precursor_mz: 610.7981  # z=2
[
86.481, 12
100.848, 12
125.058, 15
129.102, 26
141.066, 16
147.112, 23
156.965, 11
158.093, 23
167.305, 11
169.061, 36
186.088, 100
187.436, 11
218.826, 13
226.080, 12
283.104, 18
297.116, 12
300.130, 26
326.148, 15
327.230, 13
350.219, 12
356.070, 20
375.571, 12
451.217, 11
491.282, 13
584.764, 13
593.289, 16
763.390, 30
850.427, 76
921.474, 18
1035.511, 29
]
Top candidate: GQNASGTNTGSVK
Match confidence: secure
Modified residues: none; Elemental formula: C47H81N17O21; Intensity explained: 64%; Bond coverage: 6 of 12; Source protein: Fibronectin type-III domain-containing protein 3A (FNDC3A, A0A3Q1LW57); Species: Bos taurus
Ions assigned: {"y1-H2O": 129.10, "y1": 147.11, "a2": 158.09, "b2-NH3": 169.06, "b2": 186.09, "b3-NH3": 283.10, "b3": 300.13, "y5": 491.28, "y8": 763.39, "y9": 850.43, "y10": 921.47, "y11": 1035.51}

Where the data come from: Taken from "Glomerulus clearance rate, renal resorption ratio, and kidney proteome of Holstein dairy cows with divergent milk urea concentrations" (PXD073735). Biological source: Bos taurus. Experimental condition: strain: German Holstein; material: kidney cortex and medulla; medium: total mixed ration, 15% crude protein. Protein cleavage by trypsin. For these measurements the instrument was Q Exactive HF.